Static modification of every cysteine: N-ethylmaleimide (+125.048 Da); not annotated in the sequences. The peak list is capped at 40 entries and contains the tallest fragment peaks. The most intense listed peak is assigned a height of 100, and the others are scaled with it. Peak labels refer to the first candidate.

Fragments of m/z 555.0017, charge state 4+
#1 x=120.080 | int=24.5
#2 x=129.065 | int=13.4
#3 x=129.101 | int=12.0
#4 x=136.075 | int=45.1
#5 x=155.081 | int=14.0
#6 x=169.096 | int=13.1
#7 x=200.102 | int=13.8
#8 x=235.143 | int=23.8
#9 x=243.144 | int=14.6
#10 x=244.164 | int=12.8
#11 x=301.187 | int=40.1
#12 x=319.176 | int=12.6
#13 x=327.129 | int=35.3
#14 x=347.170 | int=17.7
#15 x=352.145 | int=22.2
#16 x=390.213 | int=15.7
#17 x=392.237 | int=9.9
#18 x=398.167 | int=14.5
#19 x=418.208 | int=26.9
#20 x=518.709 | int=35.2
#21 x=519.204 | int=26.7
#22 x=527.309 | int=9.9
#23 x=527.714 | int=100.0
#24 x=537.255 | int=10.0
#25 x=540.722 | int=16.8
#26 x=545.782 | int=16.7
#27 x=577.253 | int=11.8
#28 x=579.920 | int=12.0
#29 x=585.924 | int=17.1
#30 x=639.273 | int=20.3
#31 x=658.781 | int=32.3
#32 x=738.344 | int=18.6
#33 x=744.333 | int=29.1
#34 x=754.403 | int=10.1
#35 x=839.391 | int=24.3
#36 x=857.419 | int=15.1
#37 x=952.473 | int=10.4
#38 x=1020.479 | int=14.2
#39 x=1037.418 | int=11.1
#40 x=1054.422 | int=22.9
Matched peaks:
F immonium 120.080
b2 129.065
y1-H2O 129.101
Y immonium 136.075
b3 200.102
y3 301.187
a4 319.176
int. PND 327.129
b4 347.170
a5 390.213
int. APND 398.167
b5 418.208
y11-H2O 2+ 540.722
b8 744.333
b9-H2O 839.391
b9 857.419
b10 1020.479
Potential peptides: {"AGAFAPNDIYVPAGNTGM[Oxidation]EPGK and an aluminium ion in place of three protons (+23.958 Da), position not fixed by the fragments": "weak"}
Precursor neutral mass: 2215.978 Da

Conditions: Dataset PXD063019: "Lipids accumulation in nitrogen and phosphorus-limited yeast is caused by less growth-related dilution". Organisms in this study: Yarrowia lipolytica and Rhodotorula toruloides. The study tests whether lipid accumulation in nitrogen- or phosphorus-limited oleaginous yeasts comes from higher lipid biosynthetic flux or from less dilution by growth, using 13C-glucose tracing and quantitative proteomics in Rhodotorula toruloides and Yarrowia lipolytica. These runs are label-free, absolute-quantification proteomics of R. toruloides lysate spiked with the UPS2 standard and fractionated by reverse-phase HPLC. Proteins were subjected to digestion with trypsin. MS2 fragmentation method: HCD.